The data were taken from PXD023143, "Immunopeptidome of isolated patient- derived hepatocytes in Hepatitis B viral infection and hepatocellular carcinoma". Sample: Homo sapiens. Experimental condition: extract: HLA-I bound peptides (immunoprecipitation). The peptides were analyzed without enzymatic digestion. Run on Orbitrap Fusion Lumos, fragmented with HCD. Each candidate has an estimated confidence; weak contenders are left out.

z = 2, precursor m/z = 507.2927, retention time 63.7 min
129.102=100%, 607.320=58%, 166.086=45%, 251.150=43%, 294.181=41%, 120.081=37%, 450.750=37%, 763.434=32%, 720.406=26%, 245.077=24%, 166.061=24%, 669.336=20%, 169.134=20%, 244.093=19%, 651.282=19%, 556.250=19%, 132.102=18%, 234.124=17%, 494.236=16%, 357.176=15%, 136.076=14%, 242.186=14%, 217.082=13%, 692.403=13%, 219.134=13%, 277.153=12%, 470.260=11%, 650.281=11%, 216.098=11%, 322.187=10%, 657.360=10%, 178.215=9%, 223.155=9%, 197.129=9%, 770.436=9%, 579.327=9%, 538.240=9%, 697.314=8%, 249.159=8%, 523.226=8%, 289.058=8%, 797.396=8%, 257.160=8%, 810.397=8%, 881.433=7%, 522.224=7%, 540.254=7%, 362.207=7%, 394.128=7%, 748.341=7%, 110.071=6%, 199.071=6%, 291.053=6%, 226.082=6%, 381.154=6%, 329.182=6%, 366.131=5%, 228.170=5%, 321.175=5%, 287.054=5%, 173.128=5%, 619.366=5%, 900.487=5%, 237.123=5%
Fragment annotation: 166.09 is y1, 294.18 is y2, 692.40 is y6, 763.43 is y7, 900.49 is y8, 450.75 is y8^2, 251.15 is b2, 322.19 is b3, 494.24 is b5, 607.32 is b6, 720.41 is b7, 277.15 is y2-17, 223.16 is a2, 579.33 is a6, 244.09 is int(AGD), 357.18 is int(AGDI), 381.15 is int(HAGD), 110.07 is imm H, 120.08 is imm F
Matches: {"IHAGDILKF": "99%"}
Modifications: none | Chemical formula: C48H76N12O12 | Precursor error: +0.3 ppm | Backbone bonds with an ion: 7 of 8 | Protein: Archaemetzincin-2 (AMZ2, Q86W34) | Residues: 150-158 | Protein's organism: Homo sapiens | Observed mass: 1012.571 Da | Stretches of unproven order: G4-D5